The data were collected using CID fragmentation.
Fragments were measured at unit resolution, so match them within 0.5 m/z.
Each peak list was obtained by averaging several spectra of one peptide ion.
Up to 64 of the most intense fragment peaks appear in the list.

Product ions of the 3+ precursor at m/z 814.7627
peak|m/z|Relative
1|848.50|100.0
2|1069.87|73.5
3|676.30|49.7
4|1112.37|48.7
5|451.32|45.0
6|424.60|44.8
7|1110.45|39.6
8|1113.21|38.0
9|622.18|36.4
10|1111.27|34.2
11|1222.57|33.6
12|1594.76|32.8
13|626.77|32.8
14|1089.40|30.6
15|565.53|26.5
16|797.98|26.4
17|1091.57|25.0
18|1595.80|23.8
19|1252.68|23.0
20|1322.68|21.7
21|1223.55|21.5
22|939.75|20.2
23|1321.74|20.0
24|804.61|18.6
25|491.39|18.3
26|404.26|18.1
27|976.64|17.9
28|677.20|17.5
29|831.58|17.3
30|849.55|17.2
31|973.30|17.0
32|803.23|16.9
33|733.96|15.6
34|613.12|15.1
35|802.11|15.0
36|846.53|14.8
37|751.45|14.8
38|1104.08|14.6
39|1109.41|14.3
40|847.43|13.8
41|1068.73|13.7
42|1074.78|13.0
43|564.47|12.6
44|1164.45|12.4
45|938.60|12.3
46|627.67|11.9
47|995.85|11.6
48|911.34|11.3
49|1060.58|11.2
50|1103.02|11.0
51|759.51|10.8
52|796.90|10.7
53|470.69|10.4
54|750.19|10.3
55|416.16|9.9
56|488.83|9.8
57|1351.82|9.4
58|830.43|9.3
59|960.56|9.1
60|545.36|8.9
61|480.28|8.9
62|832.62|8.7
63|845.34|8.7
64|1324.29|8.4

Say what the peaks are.
y1: 451.32
y3: 751.45
y4: 848.50
y5²⁺: 488.83
y6: 1091.57
y12²⁺: 911.34
b1: 491.39
b2: 622.18
b5: 960.56
b7: 1252.68
b7²⁺: 626.77
b8: 1351.82
b8²⁺: 676.30
b9²⁺: 733.96
b10: 1594.76
b10²⁺: 797.98
b11²⁺: 846.53
b12²⁺: 939.75
y10-H2O²⁺: 796.90
y5 or y13²⁺: 976.64
y4 M+1: 849.55
b10 M+1: 1595.80

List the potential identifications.
[iTRAQ8plex]-WMPIQEYVDQPWNK[iTRAQ8plex]
How sure: near certain

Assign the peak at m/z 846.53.
m/z 846.53 is assigned as b11²⁺, that is, the first 11 residues (WMPIQEYVDQP), charge 2+.

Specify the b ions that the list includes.
b1, b2, b5, b7, b8, b9, b10, b11 and b12.

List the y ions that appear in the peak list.
y1, y3, y4, y5, y6 and y12.